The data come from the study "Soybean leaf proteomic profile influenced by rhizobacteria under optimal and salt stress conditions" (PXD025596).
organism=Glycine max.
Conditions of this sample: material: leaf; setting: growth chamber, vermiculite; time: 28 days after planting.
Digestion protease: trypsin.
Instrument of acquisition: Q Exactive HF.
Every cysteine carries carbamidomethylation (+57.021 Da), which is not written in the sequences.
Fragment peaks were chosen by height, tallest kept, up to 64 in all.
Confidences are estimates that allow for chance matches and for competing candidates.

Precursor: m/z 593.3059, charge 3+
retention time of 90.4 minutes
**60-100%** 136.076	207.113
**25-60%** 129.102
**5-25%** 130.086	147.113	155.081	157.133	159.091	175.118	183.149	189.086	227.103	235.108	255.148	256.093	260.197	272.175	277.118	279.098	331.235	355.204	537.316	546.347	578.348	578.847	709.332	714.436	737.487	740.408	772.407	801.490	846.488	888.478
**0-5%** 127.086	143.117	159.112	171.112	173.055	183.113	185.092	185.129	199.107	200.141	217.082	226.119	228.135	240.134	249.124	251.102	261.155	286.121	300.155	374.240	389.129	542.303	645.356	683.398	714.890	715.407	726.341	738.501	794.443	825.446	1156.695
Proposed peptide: AYDGTDPEKPLLM(+15.99)AIK
Confidence: 90%
Modified residues: oxidation on M13
Theoretical neutral mass: 1776.8968 Da
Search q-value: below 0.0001
Neutral mass: 1776.896 Da
Assignments: imm(Y) (136.076), a2 (207.113), y1-18 (129.102), y1 (147.113), y7 (801.490), y1-17 (130.086), int PE (227.103), b2 (235.108), y7-64 (737.487), y14^2 (772.407), y10^2 isotope (578.847), int AI-28 (157.133), int YD (279.098), y14-64^2 (740.408), y2 (260.197), y10-64^2 (546.347), int TD-28 (189.086), y10^2 (578.348), y3 (331.235), int TD (217.082), int PE-28 (199.107), int YD-28 (251.102), int DGTD (389.129), int AI (185.129), int DG (173.055), int PLLM(+15.99)A (542.303), y13^2 (714.890)